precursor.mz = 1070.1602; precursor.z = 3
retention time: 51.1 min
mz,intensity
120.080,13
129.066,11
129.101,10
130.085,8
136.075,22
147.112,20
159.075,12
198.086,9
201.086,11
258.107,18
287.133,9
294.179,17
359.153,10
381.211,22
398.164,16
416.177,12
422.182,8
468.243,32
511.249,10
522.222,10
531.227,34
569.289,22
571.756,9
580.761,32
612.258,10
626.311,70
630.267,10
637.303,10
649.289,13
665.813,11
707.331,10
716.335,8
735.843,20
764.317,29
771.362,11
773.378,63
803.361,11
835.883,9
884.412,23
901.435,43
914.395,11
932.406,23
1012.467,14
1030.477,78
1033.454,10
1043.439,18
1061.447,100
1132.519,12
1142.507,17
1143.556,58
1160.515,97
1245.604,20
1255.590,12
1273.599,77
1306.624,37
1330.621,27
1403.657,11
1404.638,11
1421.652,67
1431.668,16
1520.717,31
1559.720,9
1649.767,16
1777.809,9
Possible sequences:
- EESFRDPAEVLGTGAEVDYLEQFGTSSFK (99%)
Calculated monoisotopic mass: 3207.4884 Da
Bond coverage: 22 of 28
Source protein: Transforming acidic coiled-coil-containing protein 3 (TACC3, Q9Y6A5)
Location: 522-550
Organism: Homo sapiens
Measured neutral mass: 3207.459 Da
Labelled peaks: 147.112 -> y(1), 294.179 -> y(2), 381.211 -> y(3), 468.243 -> y(4), 569.289 -> y(5), 626.311 -> y(6), 773.378 -> y(7), 901.435 -> y(8), 1030.477 -> y(9), 1143.556 -> y(10), 1306.624 -> y(11), 1421.652 -> y(12), 1520.717 -> y(13), 1649.767 -> y(14), 1777.809 -> y(16), 649.289 -> b(5), 764.317 -> b(6), 932.406 -> b(8), 1061.447 -> b(9), 531.227 -> b(9)(2+), 1160.515 -> b(10), 580.761 -> b(10)(2+), 1273.599 -> b(11), 637.303 -> b(11)(2+), 1330.621 -> b(12), 665.813 -> b(12)(2+), 1431.668 -> b(13), 716.335 -> b(13)(2+), 1559.720 -> b(15), 129.101 -> y(1)-H2O, 130.085 -> y(1)-NH3, 884.412 -> y(8)-NH3, 1012.467 -> y(9)-H2O, 422.182 -> b(7)-H2O(2+), 914.395 -> b(8)-H2O, 1043.439 -> b(9)-H2O, 522.222 -> b(9)-H2O(2+), 1142.507 -> b(10)-H2O, 571.756 -> b(10)-H2O(2+), 1255.590 -> b(11)-H2O, 707.331 -> b(13)-H2O(2+), 735.843 -> b(14)-H2O(2+), 771.362 -> b(15)-H2O(2+), 835.883 -> b(16)-H2O(2+), 1033.454 -> a(9), 1132.519 -> a(10), 1245.604 -> a(11), 129.066 -> internal-GA, 159.075 -> internal-GT, 201.086 -> internal-AE, 258.107 -> internal-EQ, 287.133 -> internal-GTGA, 359.153 -> internal-TGAE, 120.080 -> immonium F, 136.075 -> immonium Y

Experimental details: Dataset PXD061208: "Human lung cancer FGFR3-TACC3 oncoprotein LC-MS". Organism: Homo sapiens. Sample conditions: strain: A549; material: cell lysate immunoprecipitate; extract: anti-FLAG immunoprecipitation. Protease: trypsin. Instrument = Orbitrap Exploris 480; fragmentation = HCD.